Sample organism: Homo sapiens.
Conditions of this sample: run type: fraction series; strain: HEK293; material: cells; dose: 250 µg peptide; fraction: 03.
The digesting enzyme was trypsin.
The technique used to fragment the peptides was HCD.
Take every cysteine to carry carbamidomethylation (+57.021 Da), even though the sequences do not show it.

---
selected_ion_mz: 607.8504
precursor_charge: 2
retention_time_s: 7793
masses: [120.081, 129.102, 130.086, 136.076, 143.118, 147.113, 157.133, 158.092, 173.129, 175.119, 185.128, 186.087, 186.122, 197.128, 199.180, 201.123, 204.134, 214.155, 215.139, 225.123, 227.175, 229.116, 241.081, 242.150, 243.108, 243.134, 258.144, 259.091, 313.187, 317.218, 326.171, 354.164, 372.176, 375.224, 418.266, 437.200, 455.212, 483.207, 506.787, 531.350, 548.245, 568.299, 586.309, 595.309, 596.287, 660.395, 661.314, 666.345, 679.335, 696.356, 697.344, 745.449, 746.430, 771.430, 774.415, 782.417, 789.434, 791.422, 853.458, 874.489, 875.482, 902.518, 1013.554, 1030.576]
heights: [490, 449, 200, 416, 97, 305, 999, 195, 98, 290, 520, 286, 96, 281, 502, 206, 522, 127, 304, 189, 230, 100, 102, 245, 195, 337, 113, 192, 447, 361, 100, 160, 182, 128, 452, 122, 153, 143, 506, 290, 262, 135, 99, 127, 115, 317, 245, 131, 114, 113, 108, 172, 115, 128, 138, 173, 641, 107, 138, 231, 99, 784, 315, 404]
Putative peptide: ALQLEELTLGK, 99%
Precursor error: -4.6 ppm; Matched intensity: 61%; From protein: Nephrocystin-3 (NPHP3, Q7Z494); Protein positions: 1077-1087; Precursor neutral mass: 1213.686 Da
Fragment matches: a_2+ (157.133), y_8+ (902.518), y_7+ (789.434), y_2+ (204.134), b_2+ (185.128), y_9-H2O++ (506.787), y_4+ (418.266), y_1-H2O+ (129.102), b_3+ (313.187), y_9+ (1030.576), y_3+ (317.218), internal LE (243.134), y_6+ (660.395), y_9-NH3+ (1013.554), y_1+ (147.113), internal LT (215.139), y_5+ (531.350), internal LT-H2O (197.128), internal LQ (242.150), y_1-NH3+ (130.086), internal EE (259.091), internal LE-H2O (225.123), internal LEE (372.176), internal LEE-H2O (354.164), b_6-H2O+ (666.345), y_7-H2O+ (771.430), internal LQ-CO (214.155), internal EE-H2O (241.081), y_2-H2O+ (186.122)